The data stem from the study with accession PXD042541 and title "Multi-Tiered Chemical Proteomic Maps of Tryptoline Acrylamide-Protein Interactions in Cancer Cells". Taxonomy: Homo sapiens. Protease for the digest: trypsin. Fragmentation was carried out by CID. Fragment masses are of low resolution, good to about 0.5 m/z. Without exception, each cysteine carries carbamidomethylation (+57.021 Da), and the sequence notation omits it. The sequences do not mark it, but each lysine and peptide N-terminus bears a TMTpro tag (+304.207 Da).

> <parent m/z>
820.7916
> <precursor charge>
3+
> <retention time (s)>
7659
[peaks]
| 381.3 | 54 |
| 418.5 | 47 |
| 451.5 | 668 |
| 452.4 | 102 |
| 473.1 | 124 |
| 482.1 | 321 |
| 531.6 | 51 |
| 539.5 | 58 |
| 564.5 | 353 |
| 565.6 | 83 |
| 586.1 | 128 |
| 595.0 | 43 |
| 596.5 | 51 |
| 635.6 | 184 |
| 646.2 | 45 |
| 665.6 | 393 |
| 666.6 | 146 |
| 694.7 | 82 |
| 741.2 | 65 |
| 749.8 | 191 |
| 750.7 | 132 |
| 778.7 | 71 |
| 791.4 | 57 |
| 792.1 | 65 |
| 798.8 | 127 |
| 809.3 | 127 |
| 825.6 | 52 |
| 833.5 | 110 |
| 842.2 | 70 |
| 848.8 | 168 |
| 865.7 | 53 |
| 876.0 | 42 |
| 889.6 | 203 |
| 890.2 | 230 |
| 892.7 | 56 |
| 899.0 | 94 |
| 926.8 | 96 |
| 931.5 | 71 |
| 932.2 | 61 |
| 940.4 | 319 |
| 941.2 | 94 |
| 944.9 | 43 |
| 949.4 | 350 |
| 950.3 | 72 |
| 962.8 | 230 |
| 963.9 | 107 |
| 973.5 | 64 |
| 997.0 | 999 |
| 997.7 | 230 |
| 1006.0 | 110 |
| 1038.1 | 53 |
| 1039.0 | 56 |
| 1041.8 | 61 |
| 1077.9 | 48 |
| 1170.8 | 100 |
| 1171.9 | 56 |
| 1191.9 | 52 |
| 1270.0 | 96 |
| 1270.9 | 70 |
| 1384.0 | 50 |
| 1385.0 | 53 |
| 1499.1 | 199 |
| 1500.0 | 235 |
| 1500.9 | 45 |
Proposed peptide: ILYMTDEVNDPSLTIK (0.99)
Intensity explained: 66%; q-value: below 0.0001; From protein: Cytochrome c oxidase subunit 2 (MT-CO2, P00403); Location: 83-98; Neutral mass: 2459.353 Da
Peak identities: 451.5 -> y1, 564.5 -> y2, 665.6 -> y3, 778.7 -> y4, 865.7 -> y5, 962.8 -> y6, 482.1 -> y6^2+, 1077.9 -> y7, 539.5 -> y7^2+, 1191.9 -> y8, 596.5 -> y8^2+, 646.2 -> y9^2+, 418.5 -> b1, 531.6 -> b2, 694.7 -> b3, 825.6 -> b4, 926.8 -> b5, 1041.8 -> b6, 1170.8 -> b7, 586.1 -> b7^2+, 635.6 -> b8^2+, 1384.0 -> b9, 798.8 -> b11^2+, 842.2 -> b12^2+, 899.0 -> b13^2+, 949.4 -> b14^2+, 1006.0 -> b15^2+, 889.6 -> b13-H2O^2+, 940.4 -> b14-H2O^2+, 997.0 -> b15-H2O^2+, 452.4 -> y1 M+1, 565.6 -> y2 M+1, 963.9 -> y6 M+1, 1171.9 -> b7 M+1, 1385.0 -> b9 M+1